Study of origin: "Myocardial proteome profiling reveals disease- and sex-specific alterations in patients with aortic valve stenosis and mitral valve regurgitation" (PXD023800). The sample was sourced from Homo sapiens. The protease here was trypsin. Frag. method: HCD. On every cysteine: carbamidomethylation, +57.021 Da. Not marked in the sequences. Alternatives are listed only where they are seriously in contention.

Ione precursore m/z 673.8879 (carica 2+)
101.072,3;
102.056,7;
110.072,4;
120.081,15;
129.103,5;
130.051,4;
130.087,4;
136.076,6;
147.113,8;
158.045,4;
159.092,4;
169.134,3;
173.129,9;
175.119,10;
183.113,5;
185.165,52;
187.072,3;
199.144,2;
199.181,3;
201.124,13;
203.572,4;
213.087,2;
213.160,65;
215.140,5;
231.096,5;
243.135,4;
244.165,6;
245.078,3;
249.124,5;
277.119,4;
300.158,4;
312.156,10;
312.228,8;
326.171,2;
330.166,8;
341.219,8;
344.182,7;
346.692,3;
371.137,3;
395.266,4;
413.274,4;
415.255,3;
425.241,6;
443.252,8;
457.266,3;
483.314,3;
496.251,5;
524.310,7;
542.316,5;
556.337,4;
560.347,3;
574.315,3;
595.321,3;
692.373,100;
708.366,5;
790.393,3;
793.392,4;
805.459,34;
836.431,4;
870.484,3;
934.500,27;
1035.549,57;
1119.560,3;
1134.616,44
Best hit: LVVTELPVSFSR
Estimated confidence: very high, 99%
Mass error: +0.5 ppm; Intensity explained: 80%; Bond coverage: 8 of 11; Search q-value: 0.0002; Species: Homo sapiens; Measured neutral mass: 1345.761 Da; Residues whose order the peaks leave open: L1-V2, S9-S11
Peak assignments: immonium E = 102.056 | immonium F = 120.081 | internal VT-CO = 173.129 | y1 = 175.119 | internal VT-H2O = 183.113 | a2 = 185.165 | internal VV = 199.144 | internal VT = 201.124 | internal TE-H2O = 213.087 | b2 = 213.160 | internal EL-CO = 215.140 | internal TE = 231.096 | internal EL = 243.135 | internal VTE-H2O = 312.156 | b3 = 312.228 | internal TEL-H2O = 326.171 | internal VTE = 330.166 | internal TEL = 344.182 | y6++ = 346.692 | b4-H2O = 395.266 | b4 = 413.274 | internal VTEL = 443.252 | y4 = 496.251 | b5-H2O = 524.310 | b5 = 542.316 | y5 = 595.321 | y6 = 692.373 | y7 = 805.459 | y8 = 934.500 | y9 = 1035.549 | y10 = 1134.616